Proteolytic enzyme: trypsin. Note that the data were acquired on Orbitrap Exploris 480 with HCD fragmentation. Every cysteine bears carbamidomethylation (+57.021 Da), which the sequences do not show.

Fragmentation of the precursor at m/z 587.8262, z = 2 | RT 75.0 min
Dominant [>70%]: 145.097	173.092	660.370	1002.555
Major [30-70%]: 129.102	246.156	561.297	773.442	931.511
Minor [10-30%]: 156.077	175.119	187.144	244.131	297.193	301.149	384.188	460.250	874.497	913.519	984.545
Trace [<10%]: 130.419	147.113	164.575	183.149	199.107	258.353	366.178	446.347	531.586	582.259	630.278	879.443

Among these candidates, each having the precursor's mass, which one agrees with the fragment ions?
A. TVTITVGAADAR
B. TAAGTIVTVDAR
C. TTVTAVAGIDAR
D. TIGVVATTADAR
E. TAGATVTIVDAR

Final answer: B, TAAGTIVTVDAR. Matched fragment ions of the b and y series: 2 for A, 12 for B, 2 for C, 2 for D and 8 for E.

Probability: 99%
Marked peaks:
  660.37 y6
  173.09 b2
  145.10 a2
  1002.56 y10
  246.16 y2
  931.51 y9
  561.30 y5
  773.44 y7
  874.50 y8
  384.19 b5-H2O
  175.12 y1
  244.13 b3
  984.55 y10-H2O
  460.25 y4
  301.15 b4